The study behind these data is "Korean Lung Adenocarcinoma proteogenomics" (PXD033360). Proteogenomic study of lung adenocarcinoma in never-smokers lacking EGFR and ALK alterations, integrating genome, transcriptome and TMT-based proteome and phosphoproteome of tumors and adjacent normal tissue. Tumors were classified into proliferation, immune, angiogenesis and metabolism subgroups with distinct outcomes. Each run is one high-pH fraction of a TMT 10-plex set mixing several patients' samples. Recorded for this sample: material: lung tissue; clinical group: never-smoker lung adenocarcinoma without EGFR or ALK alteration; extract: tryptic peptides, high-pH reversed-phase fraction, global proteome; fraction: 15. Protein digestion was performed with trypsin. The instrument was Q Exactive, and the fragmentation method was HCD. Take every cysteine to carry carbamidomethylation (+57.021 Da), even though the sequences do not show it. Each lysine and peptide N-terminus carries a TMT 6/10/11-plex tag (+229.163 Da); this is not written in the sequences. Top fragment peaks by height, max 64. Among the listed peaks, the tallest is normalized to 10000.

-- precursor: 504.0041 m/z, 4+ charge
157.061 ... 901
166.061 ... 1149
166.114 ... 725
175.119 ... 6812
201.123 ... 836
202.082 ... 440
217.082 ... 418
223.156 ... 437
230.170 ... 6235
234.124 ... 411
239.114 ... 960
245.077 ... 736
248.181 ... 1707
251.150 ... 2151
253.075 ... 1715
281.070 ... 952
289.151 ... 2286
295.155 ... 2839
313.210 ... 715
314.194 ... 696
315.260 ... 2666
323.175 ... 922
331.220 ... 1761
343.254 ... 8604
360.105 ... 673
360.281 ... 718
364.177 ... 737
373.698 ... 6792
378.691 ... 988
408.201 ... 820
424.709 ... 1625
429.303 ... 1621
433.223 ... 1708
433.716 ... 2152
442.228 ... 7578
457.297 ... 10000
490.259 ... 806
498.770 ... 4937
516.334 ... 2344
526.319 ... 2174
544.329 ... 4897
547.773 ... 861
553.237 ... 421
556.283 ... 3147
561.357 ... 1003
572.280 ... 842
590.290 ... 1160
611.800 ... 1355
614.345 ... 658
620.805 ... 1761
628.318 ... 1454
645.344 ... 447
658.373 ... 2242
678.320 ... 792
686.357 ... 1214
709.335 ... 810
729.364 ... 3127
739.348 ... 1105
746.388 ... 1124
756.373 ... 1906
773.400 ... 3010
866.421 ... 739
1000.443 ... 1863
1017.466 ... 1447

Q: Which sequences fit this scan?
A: LNSNDEDIHTANERR
Conf.: 99%
Also possible: none

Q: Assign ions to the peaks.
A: b2 457.30, b1 343.25, y7++ 442.23, y1 175.12, y6++ 373.70, whole tag 230.17, y8++ 498.77, b3 544.33, y9++ 556.28, y6-NH3 729.36, b5 773.40, y7+++ 295.16, a1 315.26, a3 516.33, b4 658.37, b3-H2O 526.32, y7-NH3++ 433.72, int(IH) 251.15, b5-NH3 756.37, b7-NH3 1000.44, y2 331.22, y10++ 620.81, y7-H2O++ 433.22, a2 429.30, y5-NH3 628.32, b7 1017.47, y10-H2O++ 611.80, y6 746.39, int(HT) 239.11, y5++ 323.18, y9-NH3++ 547.77, y8-NH3++ 490.26, y11++ 678.32, y7-NH3 866.42, int(DE) 245.08, y2++ 166.11, y2-H2O 313.21, y2-NH3 314.19, int(DED) 360.11, y5 645.34, int(NS) 202.08, int(IH-CO) 223.16, int(DE-CO) 217.08